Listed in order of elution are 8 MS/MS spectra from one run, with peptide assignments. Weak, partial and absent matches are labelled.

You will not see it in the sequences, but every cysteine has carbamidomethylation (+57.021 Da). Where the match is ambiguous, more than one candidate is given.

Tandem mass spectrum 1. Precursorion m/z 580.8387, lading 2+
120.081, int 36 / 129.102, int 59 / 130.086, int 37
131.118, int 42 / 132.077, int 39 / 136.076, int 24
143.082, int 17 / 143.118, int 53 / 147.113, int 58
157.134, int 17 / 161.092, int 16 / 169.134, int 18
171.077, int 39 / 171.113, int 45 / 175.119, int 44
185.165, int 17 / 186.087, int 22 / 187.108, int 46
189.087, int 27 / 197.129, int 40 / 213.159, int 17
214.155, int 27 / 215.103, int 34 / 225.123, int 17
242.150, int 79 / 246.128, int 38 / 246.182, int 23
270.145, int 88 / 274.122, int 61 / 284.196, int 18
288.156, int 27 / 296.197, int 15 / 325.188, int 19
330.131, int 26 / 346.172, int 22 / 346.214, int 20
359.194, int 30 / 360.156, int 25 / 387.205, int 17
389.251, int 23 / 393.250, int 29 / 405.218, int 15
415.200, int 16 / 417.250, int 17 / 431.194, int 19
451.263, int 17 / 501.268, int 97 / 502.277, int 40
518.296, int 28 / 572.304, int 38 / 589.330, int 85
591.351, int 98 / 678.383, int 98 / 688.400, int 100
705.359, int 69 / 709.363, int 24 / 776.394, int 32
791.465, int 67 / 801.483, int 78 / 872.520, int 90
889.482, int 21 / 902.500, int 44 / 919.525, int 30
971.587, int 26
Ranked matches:
1) STVALVAETLR via the M+1 peak (prob. 99%)
Annotated peaks: a2 = 161.092, b2-H2O = 171.077, y1 = 175.119, b2 = 189.087, b3-H2O = 270.145, int VAL = 284.196, b3 = 288.156, b4 = 359.194, y3 = 389.251, y4-NH3 = 501.268, y4 = 518.296, y5-NH3 = 572.304, y5 = 589.330, y6 = 688.400, y7 = 801.483, y8 = 872.520, y9 = 971.587

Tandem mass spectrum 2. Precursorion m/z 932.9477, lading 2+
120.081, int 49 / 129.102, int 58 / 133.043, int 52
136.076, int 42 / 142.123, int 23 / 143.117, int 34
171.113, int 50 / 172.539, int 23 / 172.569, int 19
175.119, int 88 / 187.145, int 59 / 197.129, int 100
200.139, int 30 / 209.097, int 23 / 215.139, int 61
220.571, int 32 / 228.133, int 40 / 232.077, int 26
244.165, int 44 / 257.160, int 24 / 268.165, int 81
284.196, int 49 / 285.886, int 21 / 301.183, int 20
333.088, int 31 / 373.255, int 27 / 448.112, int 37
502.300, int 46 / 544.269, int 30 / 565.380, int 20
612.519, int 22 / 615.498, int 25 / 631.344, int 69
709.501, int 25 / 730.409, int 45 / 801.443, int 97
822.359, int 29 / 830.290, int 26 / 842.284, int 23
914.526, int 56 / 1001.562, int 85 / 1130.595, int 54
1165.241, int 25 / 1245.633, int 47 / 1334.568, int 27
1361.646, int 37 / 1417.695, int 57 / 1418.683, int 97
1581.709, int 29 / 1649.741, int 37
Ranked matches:
1) ITACGDDESLAVEEVVR via the M+2 peak (prob. 99%)
Annotated peaks: imm(C(cam)) = 133.043, int AV-CO = 143.117, int AV = 171.113, y1 = 175.119, a2 = 187.145, b2-H2O = 197.129, b2 = 215.139, int AC = 232.077, y2-NH3 = 257.160, b3-H2O = 268.165, int LAV = 284.196, int CGD = 333.088, y3 = 373.255, int CGDD = 448.112, y4 = 502.300, y5 = 631.344, y6 = 730.409, y7 = 801.443, y8 = 914.526, y9 = 1001.562, y10 = 1130.595, y11 = 1245.633, y13 = 1417.695

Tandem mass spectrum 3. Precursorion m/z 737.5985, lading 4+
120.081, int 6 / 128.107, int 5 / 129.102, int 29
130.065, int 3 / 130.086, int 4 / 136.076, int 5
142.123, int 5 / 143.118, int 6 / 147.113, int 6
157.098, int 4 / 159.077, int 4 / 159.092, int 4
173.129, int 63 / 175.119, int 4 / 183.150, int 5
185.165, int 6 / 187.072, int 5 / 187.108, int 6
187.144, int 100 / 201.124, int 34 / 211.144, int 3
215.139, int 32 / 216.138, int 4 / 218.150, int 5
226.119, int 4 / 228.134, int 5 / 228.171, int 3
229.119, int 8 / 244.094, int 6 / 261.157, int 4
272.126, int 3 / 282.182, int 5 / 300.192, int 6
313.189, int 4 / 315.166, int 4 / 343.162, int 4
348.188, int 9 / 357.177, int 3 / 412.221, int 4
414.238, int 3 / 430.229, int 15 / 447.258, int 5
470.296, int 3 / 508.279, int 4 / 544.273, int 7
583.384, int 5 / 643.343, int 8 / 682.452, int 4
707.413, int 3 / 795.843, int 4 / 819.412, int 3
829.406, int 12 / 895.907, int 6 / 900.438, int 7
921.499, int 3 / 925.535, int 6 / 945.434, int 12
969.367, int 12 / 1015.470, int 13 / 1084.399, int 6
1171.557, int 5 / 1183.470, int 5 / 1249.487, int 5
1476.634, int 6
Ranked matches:
1) SIVEPSKDTTDYEHLQHM[+15.9949]WWVSNK via the M+1 peak (prob. 85%)
Annotated peaks: y1-H2O = 129.102, y1-NH3 = 130.086, imm(Y) = 136.076, y1 = 147.113, imm(W) = 159.092, a2 = 173.129, b2 = 201.124, y2 = 261.157, b3-H2O = 282.182, b3 = 300.192, int PSK = 313.189, y3 = 348.188, y4-NH3 = 430.229, y4 = 447.258, b5-H2O = 508.279, y6 = 819.412

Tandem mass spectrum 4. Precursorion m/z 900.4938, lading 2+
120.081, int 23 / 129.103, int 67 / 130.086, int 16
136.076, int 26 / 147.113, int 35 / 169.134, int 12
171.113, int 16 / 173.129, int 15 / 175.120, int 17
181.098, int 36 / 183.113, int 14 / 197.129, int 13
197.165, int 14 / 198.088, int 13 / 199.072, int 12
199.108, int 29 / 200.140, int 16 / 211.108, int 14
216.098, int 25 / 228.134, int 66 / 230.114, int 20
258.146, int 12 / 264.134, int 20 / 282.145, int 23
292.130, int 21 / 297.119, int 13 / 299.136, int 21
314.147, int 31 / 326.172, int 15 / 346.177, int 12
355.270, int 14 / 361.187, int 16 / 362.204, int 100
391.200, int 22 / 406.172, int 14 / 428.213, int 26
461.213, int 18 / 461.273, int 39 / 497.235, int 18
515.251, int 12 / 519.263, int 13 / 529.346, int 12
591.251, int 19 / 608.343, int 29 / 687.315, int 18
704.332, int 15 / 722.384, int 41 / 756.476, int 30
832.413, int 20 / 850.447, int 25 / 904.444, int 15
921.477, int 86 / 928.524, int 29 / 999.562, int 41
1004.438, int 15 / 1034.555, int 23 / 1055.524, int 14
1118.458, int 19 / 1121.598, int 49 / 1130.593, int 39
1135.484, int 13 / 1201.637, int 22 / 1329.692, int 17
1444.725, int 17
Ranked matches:
1) KLLDQAMAGDNIGALLR via the M+1 peak (prob. 99%)
Annotated peaks: y1 = 175.120, b3 = 355.270, y5 = 529.346, y7 = 756.476, y9 = 928.524, y10 = 999.562, y11 = 1130.593, y12 = 1201.637, y13 = 1329.692, y14 = 1444.725

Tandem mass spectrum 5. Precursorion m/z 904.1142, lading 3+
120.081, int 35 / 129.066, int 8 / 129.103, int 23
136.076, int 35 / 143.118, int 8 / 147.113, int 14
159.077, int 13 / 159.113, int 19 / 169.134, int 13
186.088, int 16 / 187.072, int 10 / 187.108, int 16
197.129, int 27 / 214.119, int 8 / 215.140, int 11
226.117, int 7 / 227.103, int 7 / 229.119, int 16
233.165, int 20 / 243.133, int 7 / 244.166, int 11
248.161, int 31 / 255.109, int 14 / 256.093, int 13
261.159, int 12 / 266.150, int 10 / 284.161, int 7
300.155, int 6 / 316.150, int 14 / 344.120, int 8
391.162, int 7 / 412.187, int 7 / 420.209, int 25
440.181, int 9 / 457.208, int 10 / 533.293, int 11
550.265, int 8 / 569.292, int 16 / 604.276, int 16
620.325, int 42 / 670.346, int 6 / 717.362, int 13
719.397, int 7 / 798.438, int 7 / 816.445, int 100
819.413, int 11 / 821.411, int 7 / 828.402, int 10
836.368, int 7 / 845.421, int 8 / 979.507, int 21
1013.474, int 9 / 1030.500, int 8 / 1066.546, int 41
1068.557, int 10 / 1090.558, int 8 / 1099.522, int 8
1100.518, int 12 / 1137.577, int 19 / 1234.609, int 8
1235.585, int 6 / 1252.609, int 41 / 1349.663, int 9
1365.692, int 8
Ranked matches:
1) FLNNDLQGQSVEIN[+0.9840]ASYPVSLGDTK (prob. 90%)
Annotated peaks: imm(F) = 120.081, y1-H2O = 129.103, imm(Y) = 136.076, y1 = 147.113, int AS = 159.077, int SV-CO = 159.113, int PV-CO = 169.134, int QG = 186.088, int N[+0.9840]A = 187.072, int SV = 187.108, int PV = 197.129, int EI-CO = 215.140, int DL = 229.119, a2 = 233.165, int EI = 243.133, y2 = 248.161, b2 = 261.159, int PVS-H2O = 266.150, int PVS = 284.161, int IN[+0.9840]A = 300.155, int SVE = 316.150, int NND = 344.120, y4 = 420.209, int LNND = 457.208, y5 = 533.293, y11 2+ = 569.292, b5 = 604.276, y6 = 620.325, b6 = 717.362, y7 = 719.397, y8-H2O = 798.438, y8 = 816.445, b7-NH3 = 828.402, b7 = 845.421, y9 = 979.507, b9-NH3 = 1013.474, b9 = 1030.500, y10 = 1066.546, b10-H2O = 1099.522, b10-NH3 = 1100.518, y11 = 1137.577, y12-H2O = 1234.609, y12-NH3 = 1235.585, y12 = 1252.609, y13 = 1365.692

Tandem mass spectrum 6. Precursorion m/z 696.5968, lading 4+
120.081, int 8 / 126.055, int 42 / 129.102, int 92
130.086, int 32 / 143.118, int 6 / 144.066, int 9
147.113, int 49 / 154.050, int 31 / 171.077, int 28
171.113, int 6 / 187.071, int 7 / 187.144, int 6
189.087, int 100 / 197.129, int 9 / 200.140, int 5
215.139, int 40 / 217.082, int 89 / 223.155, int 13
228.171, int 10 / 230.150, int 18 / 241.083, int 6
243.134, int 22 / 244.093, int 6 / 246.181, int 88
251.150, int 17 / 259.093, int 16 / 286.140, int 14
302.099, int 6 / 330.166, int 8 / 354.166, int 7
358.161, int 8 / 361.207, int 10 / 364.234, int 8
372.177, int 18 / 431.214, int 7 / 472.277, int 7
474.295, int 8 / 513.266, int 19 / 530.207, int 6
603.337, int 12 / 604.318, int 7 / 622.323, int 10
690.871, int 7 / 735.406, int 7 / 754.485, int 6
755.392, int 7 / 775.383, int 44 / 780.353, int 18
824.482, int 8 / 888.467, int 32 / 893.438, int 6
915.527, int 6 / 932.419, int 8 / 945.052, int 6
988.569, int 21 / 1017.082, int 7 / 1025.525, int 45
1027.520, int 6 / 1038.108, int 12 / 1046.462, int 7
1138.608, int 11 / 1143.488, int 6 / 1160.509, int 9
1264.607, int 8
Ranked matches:
1) SEITKEEDNNLEELIHIGDELDVK via the M+1 peak (prob. 99%)
Annotated peaks: y1-H2O = 129.102, y1-NH3 = 130.086, int IG-CO = 143.118, y1 = 147.113, int IG = 171.113, int IT-CO = 187.144, a2 = 189.087, int IT-H2O = 197.129, int IT = 215.139, b2 = 217.082, int IH-CO = 223.155, y2-H2O = 228.171, int TK = 230.150, int EE-H2O = 241.083, int EI = 243.134, y2 = 246.181, int IH = 251.150, int EE = 259.093, int IGD = 286.140, int GDE = 302.099, b3 = 330.166, int LEE-H2O = 354.166, int DEL = 358.161, y3 = 361.207, int LIH = 364.234, int LEE = 372.177, b4 = 431.214, int EITK = 472.277, y4 = 474.295, y9 2+ = 513.266, y5 = 603.337, y12 2+ = 690.871, y13 2+ = 755.392, y7 = 775.383, y8 = 888.467, b8 = 932.419, y9 = 1025.525, b9 = 1046.462, y10 = 1138.608, b10-NH3 = 1143.488, b10 = 1160.509

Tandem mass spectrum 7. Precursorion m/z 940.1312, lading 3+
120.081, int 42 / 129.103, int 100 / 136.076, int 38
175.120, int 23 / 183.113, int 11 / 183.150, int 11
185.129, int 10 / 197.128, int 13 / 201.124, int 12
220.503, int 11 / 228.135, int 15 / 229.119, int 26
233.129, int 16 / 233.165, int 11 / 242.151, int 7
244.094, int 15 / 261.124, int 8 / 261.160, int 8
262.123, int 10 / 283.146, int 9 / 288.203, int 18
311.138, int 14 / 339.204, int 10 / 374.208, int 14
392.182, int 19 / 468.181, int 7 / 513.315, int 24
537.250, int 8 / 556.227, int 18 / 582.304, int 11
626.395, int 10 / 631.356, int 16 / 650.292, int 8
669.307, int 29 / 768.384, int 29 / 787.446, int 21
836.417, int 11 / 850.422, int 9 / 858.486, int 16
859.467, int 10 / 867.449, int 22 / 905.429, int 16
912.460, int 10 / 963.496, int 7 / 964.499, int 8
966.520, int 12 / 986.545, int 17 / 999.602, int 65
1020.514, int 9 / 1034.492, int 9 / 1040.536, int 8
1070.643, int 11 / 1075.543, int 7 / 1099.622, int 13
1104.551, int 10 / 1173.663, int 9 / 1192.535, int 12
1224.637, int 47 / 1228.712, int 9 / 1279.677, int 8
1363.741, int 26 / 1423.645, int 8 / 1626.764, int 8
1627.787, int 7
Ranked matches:
1) VEYFIVN[+0.9840]GLECEPLLQSDKYLMR via the M+1 peak (prob. 75%)
Annotated peaks: imm(F) = 120.081, imm(Y) = 136.076, y1 = 175.120, a2 = 201.124, b2 = 229.119, y4-NH3 2+ = 283.146, b3 = 392.182, y4 = 582.304, y7 = 912.460, y11 = 1363.741

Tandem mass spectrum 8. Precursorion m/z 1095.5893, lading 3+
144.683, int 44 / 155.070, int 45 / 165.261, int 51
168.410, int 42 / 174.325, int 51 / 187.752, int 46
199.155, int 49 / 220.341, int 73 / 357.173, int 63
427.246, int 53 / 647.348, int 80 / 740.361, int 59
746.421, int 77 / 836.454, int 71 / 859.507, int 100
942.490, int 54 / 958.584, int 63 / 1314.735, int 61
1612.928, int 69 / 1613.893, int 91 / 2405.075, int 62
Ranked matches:
1) ENIIQTEPM[+15.9949]VAIDTVGAGINEIVIVVTGSGAR via the M+2 peak (prob. 55%)
Annotated peaks: b3 = 357.173, y7 = 647.348, y8 = 746.421, y9 = 859.507, y10 = 958.584, y13 = 1314.735, y17 = 1612.928

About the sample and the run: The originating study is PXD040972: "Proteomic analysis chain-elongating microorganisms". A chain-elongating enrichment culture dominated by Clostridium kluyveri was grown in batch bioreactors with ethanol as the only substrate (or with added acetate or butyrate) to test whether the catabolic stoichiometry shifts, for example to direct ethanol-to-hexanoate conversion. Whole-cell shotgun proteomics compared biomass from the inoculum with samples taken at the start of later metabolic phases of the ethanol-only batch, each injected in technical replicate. The peptides result from digestion with trypsin. The instrument was Q Exactive, and the fragmentation method was HCD.